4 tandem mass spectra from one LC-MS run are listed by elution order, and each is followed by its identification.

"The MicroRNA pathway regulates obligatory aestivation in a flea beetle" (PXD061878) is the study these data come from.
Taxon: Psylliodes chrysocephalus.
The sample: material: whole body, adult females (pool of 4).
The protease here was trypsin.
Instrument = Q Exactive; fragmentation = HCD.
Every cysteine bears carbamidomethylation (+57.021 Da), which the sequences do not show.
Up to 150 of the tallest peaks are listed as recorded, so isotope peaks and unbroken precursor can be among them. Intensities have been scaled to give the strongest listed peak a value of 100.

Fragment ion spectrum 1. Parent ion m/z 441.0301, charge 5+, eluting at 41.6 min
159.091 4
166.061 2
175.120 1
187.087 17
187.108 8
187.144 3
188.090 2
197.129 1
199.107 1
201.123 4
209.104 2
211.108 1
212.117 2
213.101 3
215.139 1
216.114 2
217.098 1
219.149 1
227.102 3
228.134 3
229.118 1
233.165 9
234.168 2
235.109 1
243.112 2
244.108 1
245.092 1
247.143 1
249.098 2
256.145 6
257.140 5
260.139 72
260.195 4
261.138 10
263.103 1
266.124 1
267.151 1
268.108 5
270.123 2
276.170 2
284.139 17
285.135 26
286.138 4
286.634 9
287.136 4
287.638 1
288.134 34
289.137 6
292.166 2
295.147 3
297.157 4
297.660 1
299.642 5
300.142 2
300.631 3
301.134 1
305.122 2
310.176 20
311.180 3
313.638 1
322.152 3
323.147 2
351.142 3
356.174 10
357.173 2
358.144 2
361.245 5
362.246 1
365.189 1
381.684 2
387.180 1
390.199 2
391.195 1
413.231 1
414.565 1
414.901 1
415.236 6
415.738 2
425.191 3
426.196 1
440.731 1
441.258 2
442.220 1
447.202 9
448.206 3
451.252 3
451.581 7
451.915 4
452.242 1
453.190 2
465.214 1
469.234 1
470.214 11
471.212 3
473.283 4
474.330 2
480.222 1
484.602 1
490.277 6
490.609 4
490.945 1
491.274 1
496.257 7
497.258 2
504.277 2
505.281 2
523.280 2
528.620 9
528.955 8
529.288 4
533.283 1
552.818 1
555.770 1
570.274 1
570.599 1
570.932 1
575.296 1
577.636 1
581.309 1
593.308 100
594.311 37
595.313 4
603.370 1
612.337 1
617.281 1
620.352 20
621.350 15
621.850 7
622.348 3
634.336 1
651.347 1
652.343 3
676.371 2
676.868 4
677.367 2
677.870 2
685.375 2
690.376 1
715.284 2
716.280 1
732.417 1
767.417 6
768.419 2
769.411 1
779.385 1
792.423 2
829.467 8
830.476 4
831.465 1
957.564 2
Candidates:
1. FHANFDVQHFKPEEITIK with an M+1 precursor, probability 99%
Formula: C103H150N26O28
Theoretical neutral mass: 2199.1113 Da
Source protein: SHSP domain-containing protein (PSYICH_LOCUS5132, A0A9P0GBV1)
Assigned peaks: 285.135 -> b(2); 470.214 -> b(4); 356.174 -> b(3); 528.620 -> y(13)^3+; 528.955 -> y(13)^3+ isotope; 829.467 -> y(7); 415.236 -> y(7)^2+; 490.277 -> y(12)^3+; 257.140 -> a(2); 361.245 -> y(3); 490.609 -> y(12)^3+ isotope; 676.868 -> y(11)-NH3^2+; 529.288 -> y(13)^3+ 2nd isotope; 286.138 -> b(2) isotope; 260.195 -> y(2); 830.476 -> y(7) isotope; 300.631 -> b(5)-NH3^2+; 453.190 -> b(4)-NH3; 715.284 -> b(6)-NH3; 677.367 -> y(11)-NH3^2+ isotope; 685.375 -> y(11)^2+; 323.147 -> HAN internal; 957.564 -> y(8); 415.738 -> y(7)^2+ isotope; 474.330 -> y(4); 358.144 -> b(6)-NH3^2+; 792.423 -> y(13)^2+; 677.870 -> y(11)-NH3^2+ 2nd isotope; 676.371 -> y(11)-H2O^2+; 442.220 -> a(4); 732.417 -> y(6); 617.281 -> b(5); 603.370 -> y(5); 414.565 -> y(10)^3+; 413.231 -> HFK internal; 570.274 -> PEEIT internal; 552.818 -> y(9)^2+; 480.222 -> b(8)^2+; 490.945 -> y(12)^3+ 2nd isotope; 362.246 -> y(3) isotope; 577.636 -> y(14)^3+; 716.280 -> b(6)-NH3 isotope; 301.134 -> b(5)-NH3^2+ isotope; 414.901 -> y(10)^3+ isotope; 612.337 -> y(10)-H2O^2+

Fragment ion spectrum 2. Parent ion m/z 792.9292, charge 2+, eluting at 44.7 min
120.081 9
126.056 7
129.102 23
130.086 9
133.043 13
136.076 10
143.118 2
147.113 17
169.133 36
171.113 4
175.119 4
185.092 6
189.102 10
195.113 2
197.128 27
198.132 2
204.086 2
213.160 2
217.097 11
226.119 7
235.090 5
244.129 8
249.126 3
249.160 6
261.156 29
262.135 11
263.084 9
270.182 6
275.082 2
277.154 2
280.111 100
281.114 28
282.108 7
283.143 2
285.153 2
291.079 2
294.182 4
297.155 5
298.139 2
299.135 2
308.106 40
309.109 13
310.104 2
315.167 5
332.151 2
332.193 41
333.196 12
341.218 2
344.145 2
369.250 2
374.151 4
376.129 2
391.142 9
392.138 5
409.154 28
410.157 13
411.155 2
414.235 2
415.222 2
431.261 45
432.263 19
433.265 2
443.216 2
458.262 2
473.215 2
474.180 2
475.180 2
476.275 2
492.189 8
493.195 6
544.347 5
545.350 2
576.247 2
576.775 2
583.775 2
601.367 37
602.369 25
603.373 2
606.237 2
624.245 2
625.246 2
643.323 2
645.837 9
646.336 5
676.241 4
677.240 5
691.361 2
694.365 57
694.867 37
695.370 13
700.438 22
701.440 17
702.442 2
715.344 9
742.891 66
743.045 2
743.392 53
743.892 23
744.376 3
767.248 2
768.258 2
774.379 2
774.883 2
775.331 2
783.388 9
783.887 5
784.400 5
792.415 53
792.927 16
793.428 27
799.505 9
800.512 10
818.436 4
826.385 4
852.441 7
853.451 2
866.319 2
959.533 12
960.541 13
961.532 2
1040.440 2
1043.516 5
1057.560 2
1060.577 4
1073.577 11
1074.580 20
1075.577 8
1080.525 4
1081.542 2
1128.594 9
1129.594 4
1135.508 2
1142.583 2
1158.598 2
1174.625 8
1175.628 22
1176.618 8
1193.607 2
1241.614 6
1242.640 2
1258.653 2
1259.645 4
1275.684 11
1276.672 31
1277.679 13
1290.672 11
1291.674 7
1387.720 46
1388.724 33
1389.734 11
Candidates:
1. VPPPINQFSQTIDK with an M+1 precursor, probability 99%
Formula: C72H114N18O22
Theoretical neutral mass: 1582.8355 Da
Source protein: 60S ribosomal protein L7a (PSYICH_LOCUS13198, A0A9P0D8N5)
Assigned peaks: 742.891 -> y(13)^2+; 694.365 -> y(12)^2+; 743.392 -> y(13)^2+ isotope; 1387.720 -> y(12); 694.867 -> y(12)^2+ isotope; 169.133 -> a(2); 1388.724 -> y(12) isotope; 197.128 -> b(2); 129.102 -> y(1)-H2O; 743.892 -> y(13)^2+ 2nd isotope; 147.113 -> y(1); 695.370 -> y(12)^2+ 2nd isotope; 1389.734 -> y(12) 2nd isotope; 1290.672 -> y(11); 120.081 -> immonium F; 130.086 -> y(1)-NH3; 645.837 -> y(11)^2+; 244.129 -> y(2)-H2O; 1291.674 -> y(11) isotope; 646.336 -> y(11)^2+ isotope; 294.182 -> b(3); 1080.525 -> y(9); 458.262 -> y(4)-H2O; 198.132 -> b(2) isotope; 691.361 -> y(6); 476.275 -> y(4); 1193.607 -> y(10)

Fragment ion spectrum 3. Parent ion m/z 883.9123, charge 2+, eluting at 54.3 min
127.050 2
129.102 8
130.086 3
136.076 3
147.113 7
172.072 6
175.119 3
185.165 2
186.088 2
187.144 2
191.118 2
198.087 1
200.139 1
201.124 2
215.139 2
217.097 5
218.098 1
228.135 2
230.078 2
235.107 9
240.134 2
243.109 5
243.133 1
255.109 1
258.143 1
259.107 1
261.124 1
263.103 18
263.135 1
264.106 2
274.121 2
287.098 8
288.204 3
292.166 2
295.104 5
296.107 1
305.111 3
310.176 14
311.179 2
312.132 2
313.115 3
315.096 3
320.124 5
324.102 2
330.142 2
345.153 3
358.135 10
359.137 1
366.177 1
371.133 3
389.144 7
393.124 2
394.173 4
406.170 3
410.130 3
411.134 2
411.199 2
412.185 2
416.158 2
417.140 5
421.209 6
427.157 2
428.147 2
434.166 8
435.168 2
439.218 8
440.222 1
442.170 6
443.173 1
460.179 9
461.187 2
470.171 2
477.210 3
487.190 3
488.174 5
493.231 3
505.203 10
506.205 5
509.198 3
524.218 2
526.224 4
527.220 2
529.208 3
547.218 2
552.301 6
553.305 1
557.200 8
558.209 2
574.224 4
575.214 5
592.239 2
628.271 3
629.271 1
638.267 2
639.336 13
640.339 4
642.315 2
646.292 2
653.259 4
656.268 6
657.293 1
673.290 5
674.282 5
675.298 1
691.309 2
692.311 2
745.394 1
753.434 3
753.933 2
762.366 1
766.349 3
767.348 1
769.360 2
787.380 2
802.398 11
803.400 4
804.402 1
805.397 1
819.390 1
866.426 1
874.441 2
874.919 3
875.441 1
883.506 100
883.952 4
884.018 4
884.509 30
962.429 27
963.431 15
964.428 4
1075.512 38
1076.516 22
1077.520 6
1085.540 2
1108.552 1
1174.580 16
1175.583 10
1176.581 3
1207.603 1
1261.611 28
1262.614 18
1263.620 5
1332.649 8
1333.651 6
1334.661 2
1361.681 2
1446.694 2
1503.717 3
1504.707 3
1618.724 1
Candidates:
1. FDGNASVICYSLEYK with an M+1 precursor, probability 99%
Formula: C79H116N18O26S
Theoretical neutral mass: 1764.8029 Da
Source protein: Obscurin (PSYICH_LOCUS8494, A0A9P0GFX6)
Assigned peaks: 1075.512 -> y(8); 1261.611 -> y(10); 962.429 -> y(7); 1076.516 -> y(8) isotope; 1262.614 -> y(10) isotope; 263.103 -> b(2); 1174.580 -> y(9); 963.431 -> y(7) isotope; 310.176 -> y(2); 639.336 -> y(5); 802.398 -> y(6); 505.203 -> b(5); 1175.583 -> y(9) isotope; 358.135 -> DGNA internal; 235.107 -> a(2); 1332.649 -> y(11); 434.166 -> b(4); 287.098 -> DGN internal; 129.102 -> y(1)-H2O; 439.218 -> y(3); 147.113 -> y(1); 1077.520 -> y(8) 2nd isotope; 421.209 -> y(3)-H2O; 172.072 -> GN internal; 552.301 -> y(4); 1333.651 -> y(11) isotope; 243.109 -> GNA internal; 506.205 -> b(5) isotope; 1263.620 -> y(10) 2nd isotope; 674.282 -> b(7)-NH3; 320.124 -> b(3); 417.140 -> b(4)-NH3; 575.214 -> b(6)-NH3; 488.174 -> b(5)-NH3; 673.290 -> b(7)-H2O; 640.339 -> y(5) isotope; 574.224 -> b(6)-H2O; 964.428 -> y(7) 2nd isotope; 803.400 -> y(6) isotope; 136.076 -> immonium Y; 130.086 -> y(1)-NH3; 1503.717 -> y(13); 477.210 -> a(5); 1176.581 -> y(9) 2nd isotope; 406.170 -> a(4); 487.190 -> b(5)-H2O; 493.231 -> YSLE internal; 274.121 -> IC internal; 1334.661 -> y(11) 2nd isotope; 330.142 -> GNAS internal; 411.134 -> CYS internal; 201.124 -> SL internal; 592.239 -> b(6); 324.102 -> CY internal; 416.158 -> b(4)-H2O; 215.139 -> LE-CO internal; 524.218 -> ICYS internal; 311.179 -> y(2) isotope; 264.106 -> b(2) isotope; 1446.694 -> y(12); 393.124 -> CYS-H2O internal; 240.134 -> ASV-H2O internal; 692.311 -> b(7) isotope; 186.088 -> NA internal; 691.309 -> b(7); 435.168 -> b(4) isotope; 292.166 -> y(2)-H2O; 804.402 -> y(6) 2nd isotope; 243.133 -> LE internal; 296.107 -> CY-CO internal; 359.137 -> DGNA internal isotope; 553.305 -> y(4) isotope; 440.222 -> y(3) isotope; 258.143 -> ASV internal

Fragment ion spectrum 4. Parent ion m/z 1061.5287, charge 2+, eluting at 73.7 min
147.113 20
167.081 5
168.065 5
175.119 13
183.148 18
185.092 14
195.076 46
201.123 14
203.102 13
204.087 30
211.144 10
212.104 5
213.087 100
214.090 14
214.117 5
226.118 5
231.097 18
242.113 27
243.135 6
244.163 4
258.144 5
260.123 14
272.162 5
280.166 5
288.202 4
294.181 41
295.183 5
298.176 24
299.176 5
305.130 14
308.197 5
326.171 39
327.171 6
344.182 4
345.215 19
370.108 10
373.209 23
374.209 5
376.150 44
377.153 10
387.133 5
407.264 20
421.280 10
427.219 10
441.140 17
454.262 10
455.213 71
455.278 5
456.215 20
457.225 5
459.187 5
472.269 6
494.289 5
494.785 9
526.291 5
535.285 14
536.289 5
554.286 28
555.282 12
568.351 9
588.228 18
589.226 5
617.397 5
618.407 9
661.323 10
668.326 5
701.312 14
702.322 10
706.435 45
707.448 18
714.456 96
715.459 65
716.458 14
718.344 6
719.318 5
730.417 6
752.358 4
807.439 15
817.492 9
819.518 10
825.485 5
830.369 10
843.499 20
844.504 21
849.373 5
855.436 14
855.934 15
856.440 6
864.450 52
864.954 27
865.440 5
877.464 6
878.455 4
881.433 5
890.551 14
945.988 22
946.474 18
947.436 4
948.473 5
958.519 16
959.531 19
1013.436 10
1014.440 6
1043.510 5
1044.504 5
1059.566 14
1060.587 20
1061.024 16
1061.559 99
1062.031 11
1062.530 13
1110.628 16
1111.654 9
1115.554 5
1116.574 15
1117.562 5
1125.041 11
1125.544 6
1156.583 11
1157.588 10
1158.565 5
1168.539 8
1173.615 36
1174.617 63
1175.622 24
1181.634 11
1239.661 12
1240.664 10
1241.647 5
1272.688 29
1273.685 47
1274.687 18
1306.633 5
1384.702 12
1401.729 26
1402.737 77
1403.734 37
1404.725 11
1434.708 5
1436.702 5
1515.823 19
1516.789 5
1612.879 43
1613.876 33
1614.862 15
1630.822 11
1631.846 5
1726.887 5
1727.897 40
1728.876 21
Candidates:
1. ETYPDIEVNTDEPPLLFK with an M+2 precursor, probability 95%
Formula: C97H146N20O33
Theoretical neutral mass: 2119.0361 Da
Source protein: Ubiquitin carboxyl-terminal hydrolase (PSYICH_LOCUS5605, A0A9P0CRN2)
Assigned peaks: 213.087 -> b(2)-H2O; 714.456 -> y(6); 1402.737 -> y(12) isotope; 455.213 -> PDIE internal; 715.459 -> y(6) isotope; 1174.617 -> y(10) isotope; 1273.685 -> y(11) isotope; 376.150 -> b(3)-H2O; 294.181 -> y(2); 1727.897 -> y(15) isotope; 326.171 -> PDI internal; 1403.734 -> y(12) 2nd isotope; 1173.615 -> y(10); 1272.688 -> y(11); 554.286 -> PDIEV internal; 1401.729 -> y(12); 1175.622 -> y(10) 2nd isotope; 844.504 -> y(7) isotope; 147.113 -> y(1); 407.264 -> y(3); 843.499 -> y(7); 456.215 -> PDIE internal isotope; 959.531 -> y(8) isotope; 231.097 -> b(2); 1274.687 -> y(11) 2nd isotope; 588.228 -> b(5)-H2O; 958.519 -> y(8); 855.934 -> y(15)-NH3^2+ isotope; 701.312 -> b(6)-H2O; 716.458 -> y(6) 2nd isotope; 855.436 -> y(15)-NH3^2+; 214.090 -> b(2)-H2O isotope; 1059.566 -> y(9); 203.102 -> a(2); 1384.702 -> y(12)-NH3; 1404.725 -> y(12) 3rd isotope; 1156.583 -> y(10)-NH3; 702.322 -> b(6)-H2O isotope; 1157.588 -> y(10)-NH3 isotope; 377.153 -> b(3)-H2O isotope; 830.369 -> b(7)-H2O; 421.280 -> PPLL internal; 568.351 -> PPLLF internal; 856.440 -> y(15)-NH3^2+ 2nd isotope; 1726.887 -> y(15); 589.226 -> b(5)-H2O isotope; 617.397 -> y(5); 308.197 -> PPL internal; 719.318 -> b(6); 295.183 -> y(2) isotope; 668.326 -> PDIEVN internal; 825.485 -> y(7)-H2O; 947.436 -> b(8)